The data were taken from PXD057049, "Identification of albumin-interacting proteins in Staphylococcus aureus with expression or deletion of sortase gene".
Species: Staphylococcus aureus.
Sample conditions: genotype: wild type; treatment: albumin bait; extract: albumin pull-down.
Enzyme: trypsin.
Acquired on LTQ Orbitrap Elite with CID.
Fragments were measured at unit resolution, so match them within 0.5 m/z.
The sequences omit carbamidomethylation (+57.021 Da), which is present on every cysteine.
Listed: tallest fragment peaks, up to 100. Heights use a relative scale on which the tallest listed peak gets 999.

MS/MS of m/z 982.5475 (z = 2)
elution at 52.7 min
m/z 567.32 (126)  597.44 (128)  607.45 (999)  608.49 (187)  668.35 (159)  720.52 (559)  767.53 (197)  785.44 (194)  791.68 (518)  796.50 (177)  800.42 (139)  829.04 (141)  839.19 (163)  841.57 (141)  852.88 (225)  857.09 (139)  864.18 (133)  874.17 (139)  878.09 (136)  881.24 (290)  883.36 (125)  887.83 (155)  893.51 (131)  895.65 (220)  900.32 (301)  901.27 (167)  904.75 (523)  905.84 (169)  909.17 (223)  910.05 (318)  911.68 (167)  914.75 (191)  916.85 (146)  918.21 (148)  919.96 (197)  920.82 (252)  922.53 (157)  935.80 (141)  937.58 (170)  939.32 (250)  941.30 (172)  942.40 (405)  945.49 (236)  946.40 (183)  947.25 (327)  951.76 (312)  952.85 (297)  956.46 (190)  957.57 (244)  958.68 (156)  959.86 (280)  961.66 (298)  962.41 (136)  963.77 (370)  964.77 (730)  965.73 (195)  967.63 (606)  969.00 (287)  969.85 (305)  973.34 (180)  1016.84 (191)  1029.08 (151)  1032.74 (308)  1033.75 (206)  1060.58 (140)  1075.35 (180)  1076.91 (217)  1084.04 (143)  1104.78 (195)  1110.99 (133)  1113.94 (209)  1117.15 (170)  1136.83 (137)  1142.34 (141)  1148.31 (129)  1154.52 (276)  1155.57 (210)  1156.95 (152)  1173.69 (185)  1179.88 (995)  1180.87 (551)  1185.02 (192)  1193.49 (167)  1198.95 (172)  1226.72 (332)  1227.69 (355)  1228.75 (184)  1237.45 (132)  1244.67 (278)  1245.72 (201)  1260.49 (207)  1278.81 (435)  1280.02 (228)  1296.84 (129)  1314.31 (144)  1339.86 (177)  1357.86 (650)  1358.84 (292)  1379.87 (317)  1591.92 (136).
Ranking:
- (pyro)-QKDTETVFQLALPHLIK (prob. 0.99)
Formula: C91H146N22O26; Precursor error: +1.3 ppm; Cleavages seen: 9 of 16; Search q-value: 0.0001; Protein: Glutamate--tRNA ligase (gltX, P67021); Location: 331-347; Residues the ladder does not order: Q1-E5, P13-H14, L15-K17
Assignments:
b5-18 567.32
y5 607.45
y5 13C 608.49
b6-18 668.35
y6 720.52
b7-18 767.53
b7 785.44
y7 791.68
y8 904.75
y8 13C 905.84
y9 1032.74
y9 13C 1033.75
b9 1060.58
b10 1173.69
y10 1179.88
y10 13C 1180.87
b11-18 1226.72
b11 1244.67
b11 13C 1245.72
y11 1278.81
b12-18 1339.86
b12 1357.86
b12 13C 1358.84
y12 1379.87
b14 1591.92